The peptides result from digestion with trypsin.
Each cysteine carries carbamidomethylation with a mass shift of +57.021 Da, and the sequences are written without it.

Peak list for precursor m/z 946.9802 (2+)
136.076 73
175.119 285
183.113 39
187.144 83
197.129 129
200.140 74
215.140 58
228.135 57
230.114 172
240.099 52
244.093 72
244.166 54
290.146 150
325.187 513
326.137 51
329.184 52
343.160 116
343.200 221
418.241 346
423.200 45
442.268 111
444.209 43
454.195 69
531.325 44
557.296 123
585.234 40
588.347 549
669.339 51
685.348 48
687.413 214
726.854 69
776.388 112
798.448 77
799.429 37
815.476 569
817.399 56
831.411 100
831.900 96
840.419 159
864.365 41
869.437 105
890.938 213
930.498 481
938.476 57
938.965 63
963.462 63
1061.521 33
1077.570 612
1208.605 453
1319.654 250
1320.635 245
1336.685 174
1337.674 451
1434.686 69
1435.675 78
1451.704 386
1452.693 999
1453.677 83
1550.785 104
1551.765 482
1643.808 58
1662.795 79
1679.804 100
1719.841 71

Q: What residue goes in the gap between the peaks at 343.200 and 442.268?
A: The gap amounts to 99.068; the matching residue is valine (V) at residue mass 99.068.

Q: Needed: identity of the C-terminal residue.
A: R, that is, arginine.

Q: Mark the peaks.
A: 175.12 -> y1, 290.15 -> y2, 418.24 -> y3, 531.33 -> y4, 588.35 -> y5, 687.41 -> y6, 815.48 -> y7, 930.50 -> y8, 1077.57 -> y9, 1208.61 -> y10, 1336.69 -> y11, 1451.70 -> y12, 1550.79 -> y13, 215.14 -> b2, 343.20 -> b3, 442.27 -> b4, 557.30 -> b5, 685.35 -> b6, 963.46 -> b8, 798.45 -> y7-NH3, 1319.65 -> y11-NH3, 1434.69 -> y12-NH3, 831.41 -> y14-NH3++, 197.13 -> b2-H2O, 325.19 -> b3-H2O, 187.14 -> a2, 938.48 -> p-NH3++, 200.14 -> internal QV-CO, 228.14 -> internal QV, 230.11 -> internal TQ, 244.09 -> internal DQ, 329.18 -> internal TQV, 343.16 -> internal QVD, 444.21 -> internal TQVD

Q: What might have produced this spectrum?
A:
1. ITQVDQMFDQVGIKDR, 99%